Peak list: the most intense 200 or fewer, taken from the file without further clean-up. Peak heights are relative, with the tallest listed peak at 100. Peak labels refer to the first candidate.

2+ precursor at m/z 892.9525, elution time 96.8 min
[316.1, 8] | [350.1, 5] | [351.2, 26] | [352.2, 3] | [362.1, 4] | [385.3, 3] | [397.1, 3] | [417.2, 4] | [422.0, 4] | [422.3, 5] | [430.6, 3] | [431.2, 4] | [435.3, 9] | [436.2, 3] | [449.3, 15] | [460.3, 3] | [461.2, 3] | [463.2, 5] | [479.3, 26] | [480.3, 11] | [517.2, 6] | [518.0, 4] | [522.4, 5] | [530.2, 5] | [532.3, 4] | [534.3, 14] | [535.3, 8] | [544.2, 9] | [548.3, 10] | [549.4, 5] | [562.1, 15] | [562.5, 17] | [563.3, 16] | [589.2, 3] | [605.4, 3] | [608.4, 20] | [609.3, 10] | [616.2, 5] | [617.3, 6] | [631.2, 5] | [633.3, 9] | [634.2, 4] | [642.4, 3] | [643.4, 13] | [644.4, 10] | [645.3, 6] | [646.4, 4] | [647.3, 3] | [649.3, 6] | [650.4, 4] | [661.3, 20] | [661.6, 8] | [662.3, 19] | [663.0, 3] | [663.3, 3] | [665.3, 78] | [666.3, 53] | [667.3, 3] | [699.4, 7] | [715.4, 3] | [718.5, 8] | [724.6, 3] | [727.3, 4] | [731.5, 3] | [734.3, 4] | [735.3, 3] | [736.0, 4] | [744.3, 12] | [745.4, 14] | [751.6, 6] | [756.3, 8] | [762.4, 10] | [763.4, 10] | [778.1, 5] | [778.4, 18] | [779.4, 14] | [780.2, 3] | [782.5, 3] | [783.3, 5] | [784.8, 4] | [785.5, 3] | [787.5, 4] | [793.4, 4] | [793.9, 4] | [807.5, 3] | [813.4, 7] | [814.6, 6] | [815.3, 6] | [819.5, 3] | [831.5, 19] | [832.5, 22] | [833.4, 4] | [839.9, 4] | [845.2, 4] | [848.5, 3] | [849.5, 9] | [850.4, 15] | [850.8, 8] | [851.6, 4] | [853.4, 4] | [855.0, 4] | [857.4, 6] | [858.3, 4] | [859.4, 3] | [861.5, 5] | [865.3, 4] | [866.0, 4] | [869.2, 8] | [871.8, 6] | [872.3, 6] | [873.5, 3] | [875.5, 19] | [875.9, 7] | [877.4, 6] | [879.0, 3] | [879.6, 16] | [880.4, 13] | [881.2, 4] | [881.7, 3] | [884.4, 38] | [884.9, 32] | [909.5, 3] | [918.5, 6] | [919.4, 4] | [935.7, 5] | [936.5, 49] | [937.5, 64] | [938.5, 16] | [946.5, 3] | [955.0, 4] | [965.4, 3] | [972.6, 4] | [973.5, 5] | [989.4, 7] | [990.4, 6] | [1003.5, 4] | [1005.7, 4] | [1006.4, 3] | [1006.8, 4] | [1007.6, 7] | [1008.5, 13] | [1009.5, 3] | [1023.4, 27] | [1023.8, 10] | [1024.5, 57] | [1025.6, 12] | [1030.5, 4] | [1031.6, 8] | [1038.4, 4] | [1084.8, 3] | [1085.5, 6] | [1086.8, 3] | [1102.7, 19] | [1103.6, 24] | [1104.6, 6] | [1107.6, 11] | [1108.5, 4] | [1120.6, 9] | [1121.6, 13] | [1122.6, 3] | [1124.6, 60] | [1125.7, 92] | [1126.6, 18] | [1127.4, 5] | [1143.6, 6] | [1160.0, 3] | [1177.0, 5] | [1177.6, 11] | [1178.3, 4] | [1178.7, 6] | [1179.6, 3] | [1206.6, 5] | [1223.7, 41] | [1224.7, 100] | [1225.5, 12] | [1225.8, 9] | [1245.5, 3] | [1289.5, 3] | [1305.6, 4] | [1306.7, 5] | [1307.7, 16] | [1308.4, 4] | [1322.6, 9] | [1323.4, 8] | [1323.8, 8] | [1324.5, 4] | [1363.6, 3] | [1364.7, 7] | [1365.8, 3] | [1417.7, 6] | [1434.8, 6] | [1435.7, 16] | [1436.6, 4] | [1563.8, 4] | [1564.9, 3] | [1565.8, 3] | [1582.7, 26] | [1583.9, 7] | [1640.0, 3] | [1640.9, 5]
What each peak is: y3 351.2; y4 422.3; y5 479.3; y6 608.4; y7 665.3; y8 778.4; y9 879.6; y10 936.5; y11 1023.4; y12 1124.6; y13 1223.7; y14 1322.6; b3 316.1; b4 463.2; b6 661.3; b7 762.4; b8 849.5; b10 1007.6; b11 1120.6; b12 1177.6; b13 1306.7; b14 1363.6; b15 1434.8; y10-18 918.5; y12-17 1107.6; y13-17 1206.6; y14-17 1305.6; b5-18 544.2; b6-18 643.4; b8-18 831.5; b16-18 1563.8; a4 435.3; a5 534.3; prec-18^2+ 884.4; prec-17^2+ 884.9; y3 13C 352.2; y5 13C 480.3; y6 13C 609.3; y12-17 13C 1108.5; b16-18 13C 1564.9
Candidates, best first:
1) LSDFVVTSGTLGEGAFGK, very strong
Modified residues: none
Elemental formula: C80H125N19O27
Monoisotopic mass: 1783.8992 Da
Intensity explained: 33%
Bond coverage: 13 of 17
Taxon: Prymnesium parvum
Observed mass: 1783.890 Da
Order taken from the database: L1-D3, F16-K18

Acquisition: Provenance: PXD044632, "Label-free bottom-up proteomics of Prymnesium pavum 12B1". Material from Prymnesium parvum was analysed. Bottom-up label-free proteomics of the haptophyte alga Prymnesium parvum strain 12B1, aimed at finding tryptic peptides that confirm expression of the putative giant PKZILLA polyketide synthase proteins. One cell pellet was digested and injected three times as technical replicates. Sample details: strain: 12B1; material: lyophilized cell pellet; extract: tryptic peptides (urea/SDS lysate). Protease: trypsin. Which instrument and fragmentation? Orbitrap Fusion and CID. Fragment masses are of low resolution, good to about 0.5 m/z.